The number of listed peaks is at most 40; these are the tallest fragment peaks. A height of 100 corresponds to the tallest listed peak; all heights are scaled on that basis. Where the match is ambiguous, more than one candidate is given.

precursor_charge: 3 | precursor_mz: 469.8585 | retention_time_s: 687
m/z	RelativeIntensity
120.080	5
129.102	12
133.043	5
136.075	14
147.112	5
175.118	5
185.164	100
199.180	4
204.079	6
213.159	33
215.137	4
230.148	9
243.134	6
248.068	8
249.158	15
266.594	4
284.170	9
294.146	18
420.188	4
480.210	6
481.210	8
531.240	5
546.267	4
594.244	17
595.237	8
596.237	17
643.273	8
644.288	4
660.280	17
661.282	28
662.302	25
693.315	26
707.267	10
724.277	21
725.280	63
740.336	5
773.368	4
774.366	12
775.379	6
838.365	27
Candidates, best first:
1. C[Carbamidomethyl]ADQGGSDAFDHK | 0.90
PTMs: carbamidomethylation on C1
Molecular formula: C56H82N18O23S
Calculated monoisotopic mass: 1406.5521 Da
Precursor mass error: +1.1 ppm
Share of listed intensity explained: 9%
Protein match: K Homology domain-containing protein (nova-1, A0A4V0ILI5)
Protein positions: 120-132
Organism: Caenorhabditis elegans
Observed mass: 1406.554 Da
Stretches of unproven order: C1-D3, Q4-A9, F10-D11
Ions assigned: 120.080 = F immonium, 129.102 = y1-H2O, 133.043 = a1, 147.112 = y1, 204.079 = a2, 284.170 = y2, 531.240 = y10 2+, 546.267 = y4

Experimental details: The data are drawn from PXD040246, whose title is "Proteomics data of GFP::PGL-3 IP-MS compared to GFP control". The biological material was derived from Caenorhabditis elegans. Embryo extracts incubated with GFP-Trap beads, washed, boiled in SDS buffer, SDS-PAGE and in-gel digestion; nanoLC (C18, 73-min gradient) on Orbitrap Exploris 480 with FAIMS Pro (CV -45/-65), DDA, label-free quantification. The peptides come from proteins digested with trypsin. Instrument: Orbitrap Exploris 480; fragmentation: HCD.